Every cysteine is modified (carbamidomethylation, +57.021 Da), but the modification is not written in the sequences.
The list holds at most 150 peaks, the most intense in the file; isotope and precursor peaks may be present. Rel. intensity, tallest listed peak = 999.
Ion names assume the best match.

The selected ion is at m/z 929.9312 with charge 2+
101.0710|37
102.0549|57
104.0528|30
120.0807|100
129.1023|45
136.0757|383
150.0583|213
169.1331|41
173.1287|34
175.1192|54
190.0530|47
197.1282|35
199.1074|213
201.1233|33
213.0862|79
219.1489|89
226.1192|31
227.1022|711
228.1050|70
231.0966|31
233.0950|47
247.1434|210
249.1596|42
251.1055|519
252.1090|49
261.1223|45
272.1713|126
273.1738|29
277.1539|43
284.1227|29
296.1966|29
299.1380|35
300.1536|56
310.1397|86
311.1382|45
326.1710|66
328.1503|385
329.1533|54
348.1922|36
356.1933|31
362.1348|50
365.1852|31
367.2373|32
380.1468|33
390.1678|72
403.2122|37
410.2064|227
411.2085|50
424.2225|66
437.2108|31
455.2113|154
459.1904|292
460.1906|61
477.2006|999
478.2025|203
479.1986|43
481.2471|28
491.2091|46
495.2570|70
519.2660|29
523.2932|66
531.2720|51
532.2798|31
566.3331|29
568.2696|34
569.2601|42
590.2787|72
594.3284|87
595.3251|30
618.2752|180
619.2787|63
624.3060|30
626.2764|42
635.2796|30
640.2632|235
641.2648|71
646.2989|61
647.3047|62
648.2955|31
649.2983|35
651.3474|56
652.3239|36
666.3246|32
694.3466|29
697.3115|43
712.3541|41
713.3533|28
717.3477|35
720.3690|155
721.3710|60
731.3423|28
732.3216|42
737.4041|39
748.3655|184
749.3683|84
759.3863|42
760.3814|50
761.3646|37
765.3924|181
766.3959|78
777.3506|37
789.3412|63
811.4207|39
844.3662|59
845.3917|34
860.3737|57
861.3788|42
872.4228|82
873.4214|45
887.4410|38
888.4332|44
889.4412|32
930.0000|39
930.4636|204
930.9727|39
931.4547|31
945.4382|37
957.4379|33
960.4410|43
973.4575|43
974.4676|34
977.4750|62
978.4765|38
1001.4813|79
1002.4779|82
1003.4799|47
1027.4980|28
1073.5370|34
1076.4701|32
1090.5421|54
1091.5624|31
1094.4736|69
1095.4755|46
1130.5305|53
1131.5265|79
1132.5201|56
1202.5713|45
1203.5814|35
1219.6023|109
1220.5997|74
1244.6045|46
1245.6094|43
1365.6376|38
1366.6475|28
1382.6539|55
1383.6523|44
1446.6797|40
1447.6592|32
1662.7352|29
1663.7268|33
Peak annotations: 150.0583 [y1] | 251.1055 [y2] | 380.1468 [y3] | 477.2006 [y4] | 640.2632 [y5] | 1094.4736 [y9] | 247.1434 [b2] | 410.2064 [b3] | 523.2932 [b4] | 594.3284 [b5] | 651.3474 [b6] | 765.3924 [b7] | 977.4750 [b9] | 1090.5421 [b10] | 1219.6023 [b11] | 1382.6539 [b12] | 233.0950 [y2-H2O] | 362.1348 [y3-H2O] | 459.1904 [y4-H2O] | 1076.4701 [y9-H2O] | 748.3655 [b7-NH3] | 960.4410 [b9-NH3] | 1073.5370 [b10-NH3] | 1202.5713 [b11-NH3] | 1365.6376 [b12-NH3] | 219.1489 [a2] | 566.3331 [a5] | 199.1074 [internal PE-CO] | 213.0862 [internal PD] | 227.1022 [internal PE] | 231.0966 [internal ET] | 249.1596 [internal YL-CO] | 261.1223 [internal YP] | 277.1539 [internal YL] | 310.1397 [internal PET-H2O] | 311.1382 [internal FY] | 326.1710 [internal PDI] | 328.1503 [internal PET] | 348.1922 [internal YLA] | 356.1933 [internal LAGN] | 390.1678 [internal EYP] | 424.2225 [internal FYL] | 455.2113 [internal PDIE] | 491.2091 [internal YPET] | 495.2570 [internal FYLA] | 618.2752 [internal PDIEY] | 102.0549 [imm(E)] | 104.0528 [imm(M)] | 120.0807 [imm(F)] | 136.0757 [imm(Y)] | 228.1050 [internal PE 13C] | 252.1090 [y2 13C] | 329.1533 [internal PET 13C] | 411.2085 [b3 13C] | 460.1906 [y4-H2O 13C] | 478.2025 [y4 13C] | 619.2787 [internal PDIEY 13C] | 641.2648 [y5 13C] | 749.3683 [b7-NH3 13C] | 766.3959 [b7 13C] | 978.4765 [b9 13C] | 1095.4755 [y9 13C] | 1203.5814 [b11-NH3 13C] | 1220.5997 [b11 13C] | 1366.6475 [b12-NH3 13C] | 1383.6523 [b12 13C]
Best hit: VFYLAGNPDIEYPETM (99%)
Modified residues: none
Elemental formula: C86H123N17O27S
Monoisotopic mass: 1857.8495 Da
Observed mass: 1857.848 Da
Peptide ends: one end was not made by the enzyme
Order not fixed by the main ion series: V1-F2, P8-D9

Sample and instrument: Experimental condition: material: tempeh; extract: SDS lysate, S-Trap tryptic peptides. Peptides were generated by digestion with trypsin. Recorded with HCD fragmentation (instrument: Orbitrap Exploris 480).